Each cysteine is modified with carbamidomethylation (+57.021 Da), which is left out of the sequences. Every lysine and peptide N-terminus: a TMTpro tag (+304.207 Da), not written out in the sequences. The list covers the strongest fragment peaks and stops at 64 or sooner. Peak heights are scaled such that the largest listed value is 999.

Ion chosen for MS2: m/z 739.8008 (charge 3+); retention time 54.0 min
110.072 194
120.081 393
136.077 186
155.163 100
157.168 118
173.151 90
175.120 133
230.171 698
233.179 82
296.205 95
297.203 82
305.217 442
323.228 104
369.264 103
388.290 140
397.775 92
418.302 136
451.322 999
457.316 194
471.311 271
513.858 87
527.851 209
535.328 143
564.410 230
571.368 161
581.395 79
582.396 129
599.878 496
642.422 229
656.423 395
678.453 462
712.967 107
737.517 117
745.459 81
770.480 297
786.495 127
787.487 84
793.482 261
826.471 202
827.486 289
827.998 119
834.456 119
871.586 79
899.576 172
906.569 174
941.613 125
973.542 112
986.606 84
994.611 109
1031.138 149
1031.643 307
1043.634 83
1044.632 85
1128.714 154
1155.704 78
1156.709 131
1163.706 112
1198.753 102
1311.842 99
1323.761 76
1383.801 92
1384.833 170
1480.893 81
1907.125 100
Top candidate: KGFLSGLLDNIK (prob. 99%)
Elemental formula: C84[13C]21H176N18[15N]6O26; Theoretical neutral mass: 2216.3714 Da; Matched intensity: 49%; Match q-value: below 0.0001; Protein: Mitochondrial import inner membrane translocase subunit TIM44 (Timm44, O35857); Order taken from the database: none
Peak identities: 451.322 y1, 599.878 b6^2+, 678.453 y3, 305.217 whole tag, 656.423 b7^2+, 120.081 imm(F), 770.480 b9^2+, 471.311 b3^2+, 793.482 y4, 564.410 y2, 527.851 b4^2+, 906.569 y5, 571.368 b5^2+, 941.613 b3, 737.517 b1, 1163.706 y8, 712.967 b8^2+, 369.264 b1^2+, 1198.753 b6, 1311.842 b7, 397.775 b2^2+, 1480.893 y11

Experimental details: This sample is of Mus musculus origin. Recorded for this sample: material: medial prefrontal cortex. Digestion enzyme: trypsin. Which instrument? Orbitrap Fusion Lumos.